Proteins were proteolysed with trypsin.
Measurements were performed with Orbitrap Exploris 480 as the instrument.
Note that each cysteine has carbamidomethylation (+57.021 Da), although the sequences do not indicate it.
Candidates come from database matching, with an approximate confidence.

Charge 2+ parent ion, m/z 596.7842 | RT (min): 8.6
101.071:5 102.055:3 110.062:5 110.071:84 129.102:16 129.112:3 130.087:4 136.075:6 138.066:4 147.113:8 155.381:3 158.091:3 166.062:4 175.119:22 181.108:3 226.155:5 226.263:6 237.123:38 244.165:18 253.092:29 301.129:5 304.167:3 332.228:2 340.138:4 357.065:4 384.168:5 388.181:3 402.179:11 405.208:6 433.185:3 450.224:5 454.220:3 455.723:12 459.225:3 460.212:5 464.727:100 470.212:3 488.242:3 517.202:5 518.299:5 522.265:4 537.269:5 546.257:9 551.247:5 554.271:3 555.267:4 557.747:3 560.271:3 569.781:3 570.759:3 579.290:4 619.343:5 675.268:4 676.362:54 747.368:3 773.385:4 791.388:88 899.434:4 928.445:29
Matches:
1. TYHDGTITER, firm
Modifications: none; Elemental formula: C50H77N15O19; Calculated monoisotopic mass: 1191.5520 Da; Mass error: +1.5 ppm; Explained intensity: 77%; Bonds covered: 8 of 9; Precursor neutral mass: 1191.554 Da
Annotated peaks:
immonium E: 102.055
immonium H: 110.071
immonium R: 129.112
immonium Y: 136.075
y1-17: 158.091
y1: 175.119
a2: 237.123
int(HD): 253.092
int(YH): 301.129
b3-18: 384.168
y3-17: 388.181
b3: 402.179
y3: 405.208
y8-18^2: 455.723
y8^2: 464.727
b4: 517.202
y4: 518.299
y9^2: 546.257
y5: 619.343
b6: 675.268
y6: 676.362
y7-18: 773.385
y7: 791.388
y8: 928.445